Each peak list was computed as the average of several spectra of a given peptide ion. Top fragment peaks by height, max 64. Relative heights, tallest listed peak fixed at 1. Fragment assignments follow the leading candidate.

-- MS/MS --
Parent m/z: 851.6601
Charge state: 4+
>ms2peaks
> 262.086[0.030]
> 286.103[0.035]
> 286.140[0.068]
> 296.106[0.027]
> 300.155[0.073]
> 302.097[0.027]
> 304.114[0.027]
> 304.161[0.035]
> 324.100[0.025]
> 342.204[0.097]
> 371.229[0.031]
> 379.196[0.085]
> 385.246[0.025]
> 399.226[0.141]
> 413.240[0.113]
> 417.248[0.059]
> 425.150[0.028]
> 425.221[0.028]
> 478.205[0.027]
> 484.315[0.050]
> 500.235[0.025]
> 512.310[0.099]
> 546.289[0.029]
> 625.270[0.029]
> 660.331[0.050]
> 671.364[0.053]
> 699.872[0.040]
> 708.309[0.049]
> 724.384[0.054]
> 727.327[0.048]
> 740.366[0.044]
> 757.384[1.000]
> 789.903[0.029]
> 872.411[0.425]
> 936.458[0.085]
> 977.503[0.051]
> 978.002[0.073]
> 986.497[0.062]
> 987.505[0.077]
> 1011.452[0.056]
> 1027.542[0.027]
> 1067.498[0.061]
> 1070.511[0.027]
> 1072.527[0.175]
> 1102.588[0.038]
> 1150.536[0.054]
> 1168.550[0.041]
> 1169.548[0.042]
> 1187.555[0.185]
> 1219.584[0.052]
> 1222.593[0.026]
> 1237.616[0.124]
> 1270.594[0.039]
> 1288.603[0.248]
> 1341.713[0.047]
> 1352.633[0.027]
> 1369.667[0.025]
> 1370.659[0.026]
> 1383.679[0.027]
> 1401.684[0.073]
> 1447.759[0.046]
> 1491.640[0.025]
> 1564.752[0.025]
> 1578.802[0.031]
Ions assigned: y2 304.16, y3 417.25, y4 546.29, y5 660.33, y6 757.38, y6++ 379.20, y7 872.41, y9 1072.53, y10 1187.56, y11 1288.60, y12 1401.68, y13 1564.75, b3 342.20, b4 413.24, b5 512.31, b12 1237.62, b14 1447.76, b14++ 724.38, b15 1578.80, b15++ 789.90, y10-H2O 1169.55, y11-H2O 1270.59, y12-H2O 1383.68, a4 385.25, a5 484.32, int(TC[Carbamidomethyl]) 262.09, int(TDS-H2O) 286.10, int(DAV) 286.14, int(C[Carbamidomethyl]Y-CO) 296.11, int(LDA) 300.16, int(TDS) 304.11, int(C[Carbamidomethyl]Y) 324.10, int(LDAV) 399.23, int(TC[Carbamidomethyl]Y) 425.15, int(PAGHD) 478.21, int(PAGHDF) 625.27
Best match: ILDAVPAGHDFTPLMTC[Carbamidomethyl]YLTDSLDPNELER
Conf.: 99%
Formula: C149H231N37O50S2
Theoretical neutral mass: 3402.6112 Da
Intensity explained: 75%
Bonds covered: 17 of 29
From protein: Dihydroorotase (pyrC, P05020)
Protein positions: 63-92
Order taken from the database: I1-D3, P6-T12, P13-L14, T16-C17, S22-L23, E29-R30

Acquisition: This one is from Escherichia coli. The data were collected using HCD fragmentation.